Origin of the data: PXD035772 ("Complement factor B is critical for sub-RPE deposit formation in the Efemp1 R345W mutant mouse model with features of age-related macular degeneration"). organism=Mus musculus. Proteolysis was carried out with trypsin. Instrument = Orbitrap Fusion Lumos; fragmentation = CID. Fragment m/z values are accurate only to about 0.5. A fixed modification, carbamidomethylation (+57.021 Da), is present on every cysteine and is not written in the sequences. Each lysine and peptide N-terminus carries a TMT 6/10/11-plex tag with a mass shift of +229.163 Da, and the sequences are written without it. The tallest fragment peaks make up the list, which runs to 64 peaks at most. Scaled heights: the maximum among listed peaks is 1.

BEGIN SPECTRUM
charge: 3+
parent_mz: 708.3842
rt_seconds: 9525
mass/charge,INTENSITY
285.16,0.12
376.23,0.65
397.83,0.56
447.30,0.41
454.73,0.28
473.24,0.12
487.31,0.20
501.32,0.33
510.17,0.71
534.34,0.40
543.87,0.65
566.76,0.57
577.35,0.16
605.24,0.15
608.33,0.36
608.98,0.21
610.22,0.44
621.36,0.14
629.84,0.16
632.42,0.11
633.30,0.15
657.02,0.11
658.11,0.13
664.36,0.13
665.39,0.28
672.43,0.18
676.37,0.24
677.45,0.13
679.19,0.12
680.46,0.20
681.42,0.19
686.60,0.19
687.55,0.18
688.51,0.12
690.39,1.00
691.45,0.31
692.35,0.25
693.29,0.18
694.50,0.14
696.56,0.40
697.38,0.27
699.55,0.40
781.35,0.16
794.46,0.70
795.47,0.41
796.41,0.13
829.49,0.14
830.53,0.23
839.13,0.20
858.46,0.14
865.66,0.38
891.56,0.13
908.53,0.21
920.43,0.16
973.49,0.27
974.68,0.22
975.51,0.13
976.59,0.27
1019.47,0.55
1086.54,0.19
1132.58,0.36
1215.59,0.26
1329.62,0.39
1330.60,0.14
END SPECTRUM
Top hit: ALSPPYDIENPYSAK (prob. 0.99)
Error: -2.1 ppm
Backbone bonds with an ion: 10 of 14
Source protein: Netrin-4 (Ntn4, Q9JI33)
Position in protein: 200-214
Organism: Mus musculus
Residues the ladder does not order: A1-S3, P4-Y6
Peak annotations: 376.23 -> y1; 397.83 -> y5++; 447.30 -> y2; 454.73 -> y6++; 473.24 -> a3; 487.31 -> b7++; 501.32 -> b3; 534.34 -> y3; 543.87 -> b8++; 608.33 -> b9++; 633.30 -> y9++; 665.39 -> b10++; 697.38 -> y4; 794.46 -> y5; 839.13 -> b13++; 858.46 -> b6; 865.66 -> b14-H2O++; 908.53 -> y6; 973.49 -> b7; 1086.54 -> b8; 1215.59 -> b9; 1329.62 -> b10; 1330.60 -> b10 iso1